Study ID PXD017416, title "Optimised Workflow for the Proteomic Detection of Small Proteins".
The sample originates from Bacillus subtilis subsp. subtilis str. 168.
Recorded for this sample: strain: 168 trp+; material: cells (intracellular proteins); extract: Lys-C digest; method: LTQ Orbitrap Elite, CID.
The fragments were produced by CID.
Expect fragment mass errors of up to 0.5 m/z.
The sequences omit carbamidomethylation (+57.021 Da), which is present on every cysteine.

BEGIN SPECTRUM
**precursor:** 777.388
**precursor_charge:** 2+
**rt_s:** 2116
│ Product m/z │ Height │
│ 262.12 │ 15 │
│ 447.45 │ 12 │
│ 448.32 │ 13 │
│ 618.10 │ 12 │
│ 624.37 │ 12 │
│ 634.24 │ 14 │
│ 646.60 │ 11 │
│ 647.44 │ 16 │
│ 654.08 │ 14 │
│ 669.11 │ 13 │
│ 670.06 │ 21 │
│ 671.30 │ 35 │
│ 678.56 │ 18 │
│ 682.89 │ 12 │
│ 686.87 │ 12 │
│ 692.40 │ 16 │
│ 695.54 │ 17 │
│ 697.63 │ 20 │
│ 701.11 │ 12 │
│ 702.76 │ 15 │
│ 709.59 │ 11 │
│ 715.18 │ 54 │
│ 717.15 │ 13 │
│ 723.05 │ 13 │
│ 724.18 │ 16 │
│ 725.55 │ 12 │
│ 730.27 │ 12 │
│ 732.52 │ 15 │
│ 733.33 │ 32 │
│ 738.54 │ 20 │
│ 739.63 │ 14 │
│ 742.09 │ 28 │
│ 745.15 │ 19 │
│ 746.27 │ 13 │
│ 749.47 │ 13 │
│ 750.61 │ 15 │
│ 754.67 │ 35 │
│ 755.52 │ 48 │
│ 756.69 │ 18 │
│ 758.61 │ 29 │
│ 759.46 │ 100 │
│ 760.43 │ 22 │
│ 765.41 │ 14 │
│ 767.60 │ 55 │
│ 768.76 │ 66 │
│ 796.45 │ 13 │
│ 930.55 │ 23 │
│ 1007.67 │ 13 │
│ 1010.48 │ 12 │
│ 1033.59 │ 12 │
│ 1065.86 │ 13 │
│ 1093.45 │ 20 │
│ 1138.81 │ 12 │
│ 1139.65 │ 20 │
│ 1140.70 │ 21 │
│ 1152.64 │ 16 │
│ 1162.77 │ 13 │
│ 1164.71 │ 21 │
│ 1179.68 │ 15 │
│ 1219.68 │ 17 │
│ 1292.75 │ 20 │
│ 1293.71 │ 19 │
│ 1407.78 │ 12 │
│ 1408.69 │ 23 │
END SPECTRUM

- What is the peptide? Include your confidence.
  NFLGDRLNYAQDK, 99%

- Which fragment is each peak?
  768.76,precursor-H2O++
930.55,b8
1164.71,b10
1292.75,y11 or b11
738.54,y6
1179.68,y10
262.12,b2 or y2
1007.67,y8
1407.78,b12
624.37,y5

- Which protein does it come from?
  Uncharacterized protein YmfJ (ymfJ, O31768), residues 12 to 24.